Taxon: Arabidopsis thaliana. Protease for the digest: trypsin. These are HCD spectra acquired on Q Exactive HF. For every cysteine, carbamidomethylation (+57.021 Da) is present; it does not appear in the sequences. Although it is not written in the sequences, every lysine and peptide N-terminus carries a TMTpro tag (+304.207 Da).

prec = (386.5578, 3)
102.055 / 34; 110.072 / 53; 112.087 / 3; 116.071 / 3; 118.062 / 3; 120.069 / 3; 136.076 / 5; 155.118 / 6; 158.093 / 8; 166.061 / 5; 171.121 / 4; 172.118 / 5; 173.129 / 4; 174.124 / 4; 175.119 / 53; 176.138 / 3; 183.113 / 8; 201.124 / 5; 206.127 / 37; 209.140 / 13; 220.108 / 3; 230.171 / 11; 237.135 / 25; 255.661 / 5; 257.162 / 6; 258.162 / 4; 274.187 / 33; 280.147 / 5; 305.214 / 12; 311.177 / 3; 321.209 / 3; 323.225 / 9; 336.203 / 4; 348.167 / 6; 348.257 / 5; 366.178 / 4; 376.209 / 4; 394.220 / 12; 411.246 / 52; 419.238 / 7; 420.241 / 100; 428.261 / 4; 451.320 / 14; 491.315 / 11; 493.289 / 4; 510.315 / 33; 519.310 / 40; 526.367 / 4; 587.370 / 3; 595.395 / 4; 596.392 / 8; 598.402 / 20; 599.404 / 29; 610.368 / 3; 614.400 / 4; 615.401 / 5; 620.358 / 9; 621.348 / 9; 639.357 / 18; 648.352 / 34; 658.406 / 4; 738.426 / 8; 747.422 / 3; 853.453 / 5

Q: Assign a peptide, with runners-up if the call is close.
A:
1. DVEVHVR, 99%

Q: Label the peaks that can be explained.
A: 420.241 (b1) | 110.072 (H immonium) | 175.119 (y1) | 411.246 (y3) | 519.310 (b2) | 206.127 (y3²⁺) | 648.352 (b3) | 102.055 (E immonium) | 274.187 (y2) | 510.315 (y4) | 237.135 (internal VH) | 639.357 (y5) | 209.140 (internal VH-CO) | 305.214 (whole tag) | 394.220 (y3-NH3) | 491.315 (a2) | 620.358 (a3) | 621.348 (y5-H2O) | 738.426 (y6) | 158.093 (y1-NH3) | 348.167 (internal EVH-H2O) | 257.162 (y2-NH3) | 255.661 (y4²⁺) | 336.203 (internal VHV) | 493.289 (y4-NH3) | 366.178 (internal EVH) | 311.177 (y5-H2O²⁺) | 747.422 (b4) | 112.087 (R-NH3 immonium)

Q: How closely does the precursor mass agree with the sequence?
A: The error is -0.8 ppm relative to the theoretical m/z of 386.5581.